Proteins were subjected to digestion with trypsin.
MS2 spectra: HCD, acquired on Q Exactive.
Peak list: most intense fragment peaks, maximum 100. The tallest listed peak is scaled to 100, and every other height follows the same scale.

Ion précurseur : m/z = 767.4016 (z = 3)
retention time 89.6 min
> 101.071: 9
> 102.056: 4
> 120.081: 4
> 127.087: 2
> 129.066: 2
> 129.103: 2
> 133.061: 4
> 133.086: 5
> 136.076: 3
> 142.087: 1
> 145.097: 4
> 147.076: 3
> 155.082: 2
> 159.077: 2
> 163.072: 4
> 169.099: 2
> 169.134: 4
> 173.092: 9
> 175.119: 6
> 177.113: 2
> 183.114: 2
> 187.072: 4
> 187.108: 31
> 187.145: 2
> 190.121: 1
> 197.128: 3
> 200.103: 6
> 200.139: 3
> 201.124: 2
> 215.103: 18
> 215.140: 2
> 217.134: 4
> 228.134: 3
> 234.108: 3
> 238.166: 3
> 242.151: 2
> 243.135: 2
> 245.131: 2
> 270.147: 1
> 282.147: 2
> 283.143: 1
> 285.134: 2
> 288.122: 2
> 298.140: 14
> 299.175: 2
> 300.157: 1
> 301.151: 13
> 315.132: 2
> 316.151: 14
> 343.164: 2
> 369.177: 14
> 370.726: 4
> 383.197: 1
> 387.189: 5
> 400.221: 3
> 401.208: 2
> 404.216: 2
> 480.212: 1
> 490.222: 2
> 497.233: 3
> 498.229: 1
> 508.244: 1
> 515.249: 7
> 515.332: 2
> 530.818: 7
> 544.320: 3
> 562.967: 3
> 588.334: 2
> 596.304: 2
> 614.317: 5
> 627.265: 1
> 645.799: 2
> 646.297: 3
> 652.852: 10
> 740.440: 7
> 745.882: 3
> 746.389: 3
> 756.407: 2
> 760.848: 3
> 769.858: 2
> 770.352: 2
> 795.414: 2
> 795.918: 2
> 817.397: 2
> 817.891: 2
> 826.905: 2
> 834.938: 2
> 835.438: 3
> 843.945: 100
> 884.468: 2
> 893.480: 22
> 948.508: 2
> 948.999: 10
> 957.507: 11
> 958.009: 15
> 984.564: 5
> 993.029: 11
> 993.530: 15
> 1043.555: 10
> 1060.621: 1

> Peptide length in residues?
Residue count: 20.

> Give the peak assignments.
175.119 y1
515.332 y4
1060.621 y8
530.818 y8²⁺
588.334 y9²⁺
652.852 y10²⁺
745.882 y12²⁺
795.414 y13²⁺
843.945 y14²⁺
893.480 y15²⁺
957.507 y16²⁺
993.029 y17²⁺
1043.555 y18²⁺
215.103 b2
316.151 b3
387.189 b4
515.249 b5
614.317 b6
834.938 y14-H2O²⁺
835.438 y14-NH3²⁺
884.468 y15-H2O²⁺
948.508 y16-H2O²⁺
948.999 y16-NH3²⁺
298.140 b3-H2O
369.177 b4-H2O
497.233 b5-H2O
596.304 b6-H2O
187.108 a2
145.097 TA-CO internal
155.082 TA-H2O internal
159.077 AD-CO internal
169.134 VP-CO internal
173.092 TA internal
183.114 VT-H2O internal
187.072 AD internal
197.128 VP internal
200.103 AQ internal
200.139 QV-CO internal
201.124 VT internal
215.140 EL-CO internal
228.134 QV internal
243.135 EL internal
283.143 TAQ-H2O internal
301.151 TAQ internal
400.221 VTAQ internal
627.265 PVADED internal
101.071 imm Q
102.056 imm E
120.081 imm F
746.389 y12²⁺+i
795.918 y13²⁺+i
958.009 y16²⁺+i
993.530 y17²⁺+i

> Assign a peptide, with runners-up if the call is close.
DVTAQVPVADEDLFRELNIR
Reliability: near certain, 99%
Could also be: none close